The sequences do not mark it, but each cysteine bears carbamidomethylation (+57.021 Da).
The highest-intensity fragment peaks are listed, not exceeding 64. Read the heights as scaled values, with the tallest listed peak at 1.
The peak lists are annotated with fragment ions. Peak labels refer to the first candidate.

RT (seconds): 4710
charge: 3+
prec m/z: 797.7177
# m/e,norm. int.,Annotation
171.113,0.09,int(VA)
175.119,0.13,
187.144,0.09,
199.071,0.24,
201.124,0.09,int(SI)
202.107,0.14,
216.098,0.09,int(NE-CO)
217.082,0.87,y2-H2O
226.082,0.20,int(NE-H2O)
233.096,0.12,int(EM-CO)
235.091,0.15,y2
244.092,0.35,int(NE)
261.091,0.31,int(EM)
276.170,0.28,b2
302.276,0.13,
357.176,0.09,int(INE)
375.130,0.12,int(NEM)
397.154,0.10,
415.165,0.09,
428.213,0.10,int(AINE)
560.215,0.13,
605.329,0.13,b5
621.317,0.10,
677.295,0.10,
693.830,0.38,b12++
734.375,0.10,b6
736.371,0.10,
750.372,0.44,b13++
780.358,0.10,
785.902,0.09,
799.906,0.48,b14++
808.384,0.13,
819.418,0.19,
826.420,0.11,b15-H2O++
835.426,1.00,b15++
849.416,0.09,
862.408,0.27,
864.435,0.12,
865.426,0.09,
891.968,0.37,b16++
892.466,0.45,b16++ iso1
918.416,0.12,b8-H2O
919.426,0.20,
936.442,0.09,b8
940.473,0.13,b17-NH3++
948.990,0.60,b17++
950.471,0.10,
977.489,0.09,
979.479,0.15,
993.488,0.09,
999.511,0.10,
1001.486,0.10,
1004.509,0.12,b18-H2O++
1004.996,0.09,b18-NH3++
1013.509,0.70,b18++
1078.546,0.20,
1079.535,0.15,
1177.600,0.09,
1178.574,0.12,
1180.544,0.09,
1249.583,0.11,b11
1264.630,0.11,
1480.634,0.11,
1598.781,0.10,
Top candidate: FKTLDEDSIEAHLVAINEMES [0.99]
Error: +0.0 ppm | Cleavages seen: 13 of 20 | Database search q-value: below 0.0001 | Taxon: Ectocarpus siliculosus

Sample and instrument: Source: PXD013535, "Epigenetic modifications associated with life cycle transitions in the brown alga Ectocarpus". Sample: Ectocarpus siliculosus. The study surveys histone post-translational modifications in the brown alga Ectocarpus by mass spectrometry of gel-purified histones. It combines this census with ChIP-seq and RNA-seq of sporophyte and gametophyte generations to relate histone marks to generation-biased gene expression. The deposited runs are identification runs. The sample: strain: Ec32; material: histones from isolated nuclei; extract: acid-extracted histones, SDS-PAGE gel band, protease digest. Digested with trypsin. The instrument was Q Exactive HF-X, and the fragmentation method was HCD.